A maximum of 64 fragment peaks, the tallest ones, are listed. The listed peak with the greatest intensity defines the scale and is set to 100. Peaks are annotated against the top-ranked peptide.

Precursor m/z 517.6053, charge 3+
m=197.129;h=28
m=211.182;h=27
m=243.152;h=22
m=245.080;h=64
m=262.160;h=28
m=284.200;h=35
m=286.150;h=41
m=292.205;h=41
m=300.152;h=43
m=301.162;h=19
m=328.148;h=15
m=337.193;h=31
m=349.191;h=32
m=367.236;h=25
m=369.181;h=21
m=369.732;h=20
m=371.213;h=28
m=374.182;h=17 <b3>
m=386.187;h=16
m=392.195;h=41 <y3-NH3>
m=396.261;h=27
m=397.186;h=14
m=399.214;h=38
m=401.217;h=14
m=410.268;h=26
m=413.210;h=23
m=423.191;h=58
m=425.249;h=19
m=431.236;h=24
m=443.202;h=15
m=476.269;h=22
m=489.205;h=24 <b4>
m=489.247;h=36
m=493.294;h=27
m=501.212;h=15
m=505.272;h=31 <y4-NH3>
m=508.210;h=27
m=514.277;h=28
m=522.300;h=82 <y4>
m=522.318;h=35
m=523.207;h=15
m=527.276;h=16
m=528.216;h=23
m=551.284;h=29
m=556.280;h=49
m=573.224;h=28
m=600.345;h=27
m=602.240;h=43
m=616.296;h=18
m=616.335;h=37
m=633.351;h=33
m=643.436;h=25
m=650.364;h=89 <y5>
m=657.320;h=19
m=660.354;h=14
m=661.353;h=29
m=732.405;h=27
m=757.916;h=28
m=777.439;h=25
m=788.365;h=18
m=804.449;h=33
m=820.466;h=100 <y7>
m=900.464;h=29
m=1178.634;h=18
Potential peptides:
* MLEDELGIQIFSR, 90%
Chemical formula: C68H111N17O22S; Calculated mass: 1549.7810 Da; Precursor error: +8.4 ppm; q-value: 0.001

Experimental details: Enzymatic digestion was performed using trypsin.